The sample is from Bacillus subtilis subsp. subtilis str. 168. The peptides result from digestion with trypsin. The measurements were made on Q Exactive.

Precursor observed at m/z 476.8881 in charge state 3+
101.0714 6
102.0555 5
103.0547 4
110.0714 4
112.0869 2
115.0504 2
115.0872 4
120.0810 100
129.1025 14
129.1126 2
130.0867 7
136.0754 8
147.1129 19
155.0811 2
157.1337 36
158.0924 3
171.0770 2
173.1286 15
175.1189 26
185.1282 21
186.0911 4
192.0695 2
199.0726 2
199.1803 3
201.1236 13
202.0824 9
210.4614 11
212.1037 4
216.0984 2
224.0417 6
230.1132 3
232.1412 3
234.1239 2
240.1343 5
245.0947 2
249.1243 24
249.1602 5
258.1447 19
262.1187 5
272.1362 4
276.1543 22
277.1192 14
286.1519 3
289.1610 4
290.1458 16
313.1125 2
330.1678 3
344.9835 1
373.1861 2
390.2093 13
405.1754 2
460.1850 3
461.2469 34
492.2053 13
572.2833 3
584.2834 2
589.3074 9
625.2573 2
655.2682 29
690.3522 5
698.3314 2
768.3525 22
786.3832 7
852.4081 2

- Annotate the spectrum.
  {"y(1)": 175.1189, "y(2)": 289.1610, "y(3)": 390.2093, "y(4)": 461.2469, "y(5)": 589.3074, "y(6)": 690.3522, "b(2)": 277.1192, "b(5)": 625.2573, "y(1)-NH3": 158.0924, "y(2)-NH3": 272.1362, "y(3)-NH3": 373.1861, "y(5)-NH3": 572.2833, "y(5)-H2O(2+)": 286.1519, "y(7)-H2O": 786.3832, "b(4)-H2O": 460.1850, "a(2)": 249.1243, "internal SN": 202.0824, "internal TQ-H2O": 212.1037, "internal NT": 216.0984, "internal TQ": 230.1132, "internal NF-CO": 234.1239, "internal NF": 262.1187, "imm Q": 101.0714, "imm E": 102.0555, "imm R-NH3": 112.0869, "imm F": 120.0810, "imm R": 129.1126}

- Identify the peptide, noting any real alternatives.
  {"FESNFNTQATNR": 0.99}

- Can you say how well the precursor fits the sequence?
  Compared with the calculated m/z (476.8883), the error amounts to -0.3 ppm.

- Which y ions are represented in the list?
  y1, y2, y3, y4, y5 and y6.

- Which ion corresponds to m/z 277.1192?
  The identity of the m/z 277.1192 peak is b(2): the first 2 residues (FE), charge 1+.

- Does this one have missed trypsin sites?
  None.